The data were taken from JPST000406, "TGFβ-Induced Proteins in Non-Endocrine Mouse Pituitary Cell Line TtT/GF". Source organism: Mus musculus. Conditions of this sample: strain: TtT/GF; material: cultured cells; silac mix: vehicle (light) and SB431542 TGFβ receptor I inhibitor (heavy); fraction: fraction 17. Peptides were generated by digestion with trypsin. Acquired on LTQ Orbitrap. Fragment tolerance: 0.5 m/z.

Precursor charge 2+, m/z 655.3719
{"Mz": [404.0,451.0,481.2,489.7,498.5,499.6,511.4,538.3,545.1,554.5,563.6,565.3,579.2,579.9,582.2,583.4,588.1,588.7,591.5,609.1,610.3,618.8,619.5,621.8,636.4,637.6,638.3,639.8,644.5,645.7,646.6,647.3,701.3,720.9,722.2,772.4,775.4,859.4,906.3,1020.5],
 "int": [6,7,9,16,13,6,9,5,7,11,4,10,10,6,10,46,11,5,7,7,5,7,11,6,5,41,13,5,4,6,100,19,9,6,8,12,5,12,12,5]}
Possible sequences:
  ALEHSALAINHK(+6) [firm]
Modified residues: a heavy SILAC label on K12; Chemical formula: C51[13C]6H94N18O17; Error: +3.6 ppm; Share of listed intensity explained: 43%; Backbone bonds with an ion: 7 of 11; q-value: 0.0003; Precursor neutral mass: 1308.729 Da
Fragment assignments:
404.0,y3
451.0,b4
489.7,y9-18^2+
579.2,b11^2+
588.1,y5
609.1,b6
646.6,p-18^2+
701.3,y6
722.2,b7
772.4,y7
859.4,y8
906.3,b9
1020.5,b10